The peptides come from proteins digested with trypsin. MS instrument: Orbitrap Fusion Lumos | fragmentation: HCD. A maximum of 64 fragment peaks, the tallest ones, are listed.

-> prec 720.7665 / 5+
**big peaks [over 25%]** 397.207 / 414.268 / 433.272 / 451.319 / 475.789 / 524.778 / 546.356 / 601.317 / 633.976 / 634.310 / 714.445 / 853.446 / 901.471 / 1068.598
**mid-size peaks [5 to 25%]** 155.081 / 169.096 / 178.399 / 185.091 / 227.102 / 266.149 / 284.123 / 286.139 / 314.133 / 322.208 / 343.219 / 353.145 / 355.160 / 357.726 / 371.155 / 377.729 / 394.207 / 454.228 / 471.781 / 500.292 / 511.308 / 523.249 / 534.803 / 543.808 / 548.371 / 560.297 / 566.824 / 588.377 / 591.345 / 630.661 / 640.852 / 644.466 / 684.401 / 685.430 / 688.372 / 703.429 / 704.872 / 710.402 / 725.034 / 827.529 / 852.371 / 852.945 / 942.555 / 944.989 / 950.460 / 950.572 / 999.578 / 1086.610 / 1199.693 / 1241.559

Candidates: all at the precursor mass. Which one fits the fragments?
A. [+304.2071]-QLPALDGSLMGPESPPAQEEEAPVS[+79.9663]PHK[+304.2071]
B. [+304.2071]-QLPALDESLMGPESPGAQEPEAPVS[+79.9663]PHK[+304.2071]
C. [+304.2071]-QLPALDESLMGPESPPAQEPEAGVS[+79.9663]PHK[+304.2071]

(A)

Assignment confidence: 99%
Ions assigned: 546.36 [b2], 714.45 [b4], 1068.60 [b8-H2O], 634.31 [y27⁵⁺], 901.47 [y14-H3PO4²⁺], 451.32 [y1], 475.79 [y6-H3PO4²⁺], 633.98 [y14³⁺], 524.78 [y6²⁺], 433.27 [b1], 853.45 [y13-H3PO4²⁺ isotope], 397.21 [int PALD], 1086.61 [b8], 852.95 [y13-H3PO4²⁺], 685.43 [y3], 827.53 [b5], 950.46 [y14²⁺], 343.22 [y3²⁺], 950.57 [y6-H3PO4], 523.25 [int PPAQE], 314.13 [int PES], 377.73 [y4-H3PO4²⁺], 511.31 [y7-H3PO4²⁺], 942.56 [b6], 227.10 [int PE], 560.30 [y7²⁺], 266.15 [int PPA], 155.08 [int GP], 284.12 [int GPE], 1199.69 [b9], 704.87 [y10-H3PO4²⁺], 588.38 [y2], 371.16 [int GPES], 394.21 [int PPAQ], 999.58 [b7], 286.14 [int LDG], 944.99 [y15-H3PO4²⁺], 169.10 [int PA], 185.09 [int SP], 454.23 [int PALDG]